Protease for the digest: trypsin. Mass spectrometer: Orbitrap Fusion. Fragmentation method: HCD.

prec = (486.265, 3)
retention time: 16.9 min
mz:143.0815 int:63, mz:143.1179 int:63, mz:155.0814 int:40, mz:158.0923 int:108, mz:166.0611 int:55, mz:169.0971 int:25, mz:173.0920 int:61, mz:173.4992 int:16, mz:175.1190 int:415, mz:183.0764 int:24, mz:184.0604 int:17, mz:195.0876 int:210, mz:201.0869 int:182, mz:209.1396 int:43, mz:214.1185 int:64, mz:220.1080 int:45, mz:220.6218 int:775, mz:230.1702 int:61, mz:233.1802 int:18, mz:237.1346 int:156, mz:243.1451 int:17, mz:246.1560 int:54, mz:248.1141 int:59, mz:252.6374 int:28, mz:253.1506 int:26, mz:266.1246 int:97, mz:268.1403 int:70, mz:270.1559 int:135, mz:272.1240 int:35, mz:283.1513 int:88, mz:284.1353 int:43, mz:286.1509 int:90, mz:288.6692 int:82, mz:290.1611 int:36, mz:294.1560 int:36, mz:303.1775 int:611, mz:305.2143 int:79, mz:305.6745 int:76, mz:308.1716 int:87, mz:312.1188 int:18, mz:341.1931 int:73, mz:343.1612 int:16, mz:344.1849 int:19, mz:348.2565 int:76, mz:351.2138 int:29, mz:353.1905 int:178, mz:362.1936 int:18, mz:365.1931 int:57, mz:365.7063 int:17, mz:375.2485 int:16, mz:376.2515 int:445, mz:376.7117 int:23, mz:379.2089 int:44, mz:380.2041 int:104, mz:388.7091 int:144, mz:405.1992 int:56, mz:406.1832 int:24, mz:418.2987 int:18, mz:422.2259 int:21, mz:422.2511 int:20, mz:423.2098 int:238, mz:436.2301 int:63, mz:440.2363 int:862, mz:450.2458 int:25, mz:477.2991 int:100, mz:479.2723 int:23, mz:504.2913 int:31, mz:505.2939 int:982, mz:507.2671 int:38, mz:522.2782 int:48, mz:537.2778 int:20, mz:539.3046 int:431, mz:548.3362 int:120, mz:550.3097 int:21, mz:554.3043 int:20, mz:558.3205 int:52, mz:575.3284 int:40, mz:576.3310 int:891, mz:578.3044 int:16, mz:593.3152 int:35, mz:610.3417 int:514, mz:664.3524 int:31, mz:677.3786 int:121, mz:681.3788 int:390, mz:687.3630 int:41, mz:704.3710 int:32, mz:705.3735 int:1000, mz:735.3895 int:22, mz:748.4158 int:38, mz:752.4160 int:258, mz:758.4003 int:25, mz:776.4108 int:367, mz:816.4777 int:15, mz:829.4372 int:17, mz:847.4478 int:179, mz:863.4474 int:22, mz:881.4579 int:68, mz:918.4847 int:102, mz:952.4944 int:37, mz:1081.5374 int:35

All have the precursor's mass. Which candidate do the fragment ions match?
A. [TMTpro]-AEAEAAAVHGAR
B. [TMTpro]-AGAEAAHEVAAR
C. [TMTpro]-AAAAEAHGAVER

A, [TMTpro]-AEAEAAAVHGAR.

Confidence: 99%
Peaks accounted for: 705.3735 [b4] | 505.2939 [b2] | 576.3310 [b3] | 440.2363 [y4] | 220.6218 [y4 2+] | 303.1775 [y3] | 610.3417 [y6] | 376.2515 [b1] | 539.3046 [y5] | 175.1190 [y1] | 681.3788 [y7] | 776.4108 [b5] | 752.4160 [y8] | 423.2098 [y4-NH3] | 195.0876 [internal HG] | 201.0869 [internal EA] | 847.4478 [b6] | 237.1346 [internal VH] | 270.1559 [y5 2+] | 677.3786 [a4] | 548.3362 [a3] | 158.0923 [y1-NH3] | 918.4847 [b7] | 477.2991 [a2] | 266.1246 [internal HGA] | 286.1509 [y3-NH3] | 308.1716 [internal AVH] | 305.2143 [cleaved tag] | 305.6745 [y6 2+] | 348.2565 [a1] | 341.1931 [y7 2+] | 881.4579 [y9] | 214.1185 [internal AAA] | 143.0815 [internal AA] | 173.0920 [internal EA-CO] | 365.1931 [internal AVHG] | 246.1560 [y2] | 558.3205 [b3-H2O] | 522.2782 [y5-NH3] | 379.2089 [internal AAVH] | 209.1396 [internal VH-CO] | 687.3630 [b4-H2O] | 748.4158 [a5] | 952.4944 [y10] | 294.1560 [internal VHG] | 1081.5374 [y11] | 272.1240 [internal AEA] | 593.3152 [y6-NH3] | 664.3524 [y7-NH3] | 758.4003 [b5-H2O] | 183.0764 [internal EA-H2O] | 376.7117 [y8 2+] | 863.4474 [y9-H2O] | 735.3895 [y8-NH3] | 422.2259 [y4-H2O] | 829.4372 [b6-H2O] | 343.1612 [internal AEAA]